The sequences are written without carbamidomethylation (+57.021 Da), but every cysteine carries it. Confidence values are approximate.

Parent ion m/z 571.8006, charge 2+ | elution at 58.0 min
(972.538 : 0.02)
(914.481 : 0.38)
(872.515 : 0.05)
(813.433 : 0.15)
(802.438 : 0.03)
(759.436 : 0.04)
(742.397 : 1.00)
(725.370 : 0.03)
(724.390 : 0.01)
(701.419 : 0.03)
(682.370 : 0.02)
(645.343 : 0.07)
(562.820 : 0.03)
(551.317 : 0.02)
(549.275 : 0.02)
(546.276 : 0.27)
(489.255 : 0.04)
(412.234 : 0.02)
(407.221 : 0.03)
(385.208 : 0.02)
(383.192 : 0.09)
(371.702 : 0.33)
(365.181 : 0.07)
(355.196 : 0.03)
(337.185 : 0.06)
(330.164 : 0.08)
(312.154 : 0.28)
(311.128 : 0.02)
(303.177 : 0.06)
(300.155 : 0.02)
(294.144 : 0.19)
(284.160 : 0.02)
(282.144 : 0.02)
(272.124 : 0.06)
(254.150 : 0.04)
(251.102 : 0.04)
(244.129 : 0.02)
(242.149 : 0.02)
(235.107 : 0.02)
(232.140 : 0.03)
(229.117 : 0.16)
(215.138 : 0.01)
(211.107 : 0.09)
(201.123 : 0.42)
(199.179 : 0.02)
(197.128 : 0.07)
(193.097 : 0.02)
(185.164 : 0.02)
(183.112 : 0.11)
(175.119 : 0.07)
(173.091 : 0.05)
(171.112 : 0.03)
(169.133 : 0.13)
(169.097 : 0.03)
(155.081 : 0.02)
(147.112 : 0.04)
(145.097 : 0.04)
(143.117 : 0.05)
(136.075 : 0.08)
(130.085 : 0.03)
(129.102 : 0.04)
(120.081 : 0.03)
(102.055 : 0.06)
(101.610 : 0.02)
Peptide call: EVTAPVGWAGR
Est. probability: 99%
Theoretical neutral mass: 1141.5880 Da
Precursor mass error: -1.2 ppm
Matched intensity: 75%
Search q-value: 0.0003
Residues the ladder does not order: E1-V2
Fragment annotation: 175.119 -> y1 | 232.140 -> y2 | 303.177 -> y3 | 489.255 -> y4 | 546.276 -> y5 | 645.343 -> y6 | 742.397 -> y7 | 371.702 -> y7++ | 813.433 -> y8 | 407.221 -> y8++ | 914.481 -> y9 | 229.117 -> b2 | 330.164 -> b3 | 725.370 -> y7-NH3 | 211.107 -> b2-H2O | 312.154 -> b3-H2O | 383.192 -> b4-H2O | 102.055 -> a1 | 201.123 -> a2 | 145.097 -> int. TA-CO | 155.081 -> int. TA-H2O | 169.097 -> int. AP | 169.133 -> int. PV-CO | 173.091 -> int. TA | 197.128 -> int. PV | 254.150 -> int. PVG

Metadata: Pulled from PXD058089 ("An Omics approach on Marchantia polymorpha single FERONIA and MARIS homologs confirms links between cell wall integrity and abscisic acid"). Material from Marchantia polymorpha was analysed. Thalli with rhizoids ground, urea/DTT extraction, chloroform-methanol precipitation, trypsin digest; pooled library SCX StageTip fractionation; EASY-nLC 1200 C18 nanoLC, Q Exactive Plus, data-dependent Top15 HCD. Sample conditions: run type: fraction series; material: thallus with rhizoids; pooled conditions: Tak-1, Tak-2, Mpfer-1, Mpmri-1; extract: strong cation exchange fractionation; fraction: SCX fraction 5. Protein cleavage by trypsin. The fragmentation method was HCD, and the measurements were made on Q Exactive Plus.